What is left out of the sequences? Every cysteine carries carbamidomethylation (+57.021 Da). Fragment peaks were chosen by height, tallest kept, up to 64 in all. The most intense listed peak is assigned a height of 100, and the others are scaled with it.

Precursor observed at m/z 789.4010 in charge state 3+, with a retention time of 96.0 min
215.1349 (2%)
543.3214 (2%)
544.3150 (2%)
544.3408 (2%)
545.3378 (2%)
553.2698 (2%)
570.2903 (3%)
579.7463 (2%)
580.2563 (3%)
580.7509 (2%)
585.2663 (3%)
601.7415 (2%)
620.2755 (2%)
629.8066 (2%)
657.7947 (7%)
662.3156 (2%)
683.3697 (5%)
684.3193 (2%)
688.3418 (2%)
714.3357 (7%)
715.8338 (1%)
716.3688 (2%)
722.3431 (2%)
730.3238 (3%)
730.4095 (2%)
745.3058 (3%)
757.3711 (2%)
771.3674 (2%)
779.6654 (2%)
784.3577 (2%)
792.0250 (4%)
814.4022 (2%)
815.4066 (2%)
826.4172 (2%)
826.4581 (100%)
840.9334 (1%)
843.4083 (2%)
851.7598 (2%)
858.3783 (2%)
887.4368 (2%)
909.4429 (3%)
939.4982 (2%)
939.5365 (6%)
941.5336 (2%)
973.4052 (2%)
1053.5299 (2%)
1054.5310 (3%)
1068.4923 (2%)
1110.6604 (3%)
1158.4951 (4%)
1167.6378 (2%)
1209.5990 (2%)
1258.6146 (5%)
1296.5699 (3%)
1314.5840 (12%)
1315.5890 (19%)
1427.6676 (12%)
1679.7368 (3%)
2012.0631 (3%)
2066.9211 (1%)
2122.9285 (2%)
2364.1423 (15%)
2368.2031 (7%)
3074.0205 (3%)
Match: EMNPLCLDQGVGLIPWSPLAR (prob. 0.90)
Modifications: only the fixed ones; Chemical formula: C105H168N28O30S2; Monoisotopic mass: 2365.1923 Da; Cleavages seen: 9 of 20; Order not fixed by the main ion series: E1-L5, Q9-G10, V11-G12, P15-W16, S17-R21
Ion assignments:
215.1349 (2%) ?
543.3214 (2%) y5
544.3150 (2%) ?
544.3408 (2%) ?
545.3378 (2%) ?
553.2698 (2%) ?
570.2903 (3%) ?
579.7463 (2%) ?
580.2563 (3%) ?
580.7509 (2%) ?
585.2663 (3%) b5
601.7415 (2%) ?
620.2755 (2%) ?
629.8066 (2%) ?
657.7947 (7%) ?
662.3156 (2%) ?
683.3697 (5%) ?
684.3193 (2%) ?
688.3418 (2%) ?
714.3357 (7%) ?
715.8338 (1%) ?
716.3688 (2%) ?
722.3431 (2%) ?
730.3238 (3%) ?
730.4095 (2%) ?
745.3058 (3%) b6
757.3711 (2%) ?
771.3674 (2%) ?
779.6654 (2%) ?
784.3577 (2%) ?
792.0250 (4%) ?
814.4022 (2%) ?
815.4066 (2%) ?
826.4172 (2%) ?
826.4581 (100%) y7
840.9334 (1%) ?
843.4083 (2%) ?
851.7598 (2%) ?
858.3783 (2%) b7
887.4368 (2%) ?
909.4429 (3%) ?
939.4982 (2%) y17-NH3++
939.5365 (6%) y8
941.5336 (2%) ?
973.4052 (2%) b8
1053.5299 (2%) ?
1054.5310 (3%) ?
1068.4923 (2%) ?
1110.6604 (3%) ?
1158.4951 (4%) b10
1167.6378 (2%) ?
1209.5990 (2%) ?
1258.6146 (5%) ?
1296.5699 (3%) b12-H2O
1314.5840 (12%) b12
1315.5890 (19%) ?
1427.6676 (12%) b13
1679.7368 (3%) ?
2012.0631 (3%) ?
2066.9211 (1%) ?
2122.9285 (2%) ?
2364.1423 (15%) ?
2368.2031 (7%) ?
3074.0205 (3%) ?

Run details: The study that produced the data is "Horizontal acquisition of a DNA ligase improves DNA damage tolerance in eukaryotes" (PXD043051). The sample material stems from Adineta vaga. Experimental condition: material: whole animal soluble protein extract. Cleaved with trypsin. Spectrometer: timsTOF Pro.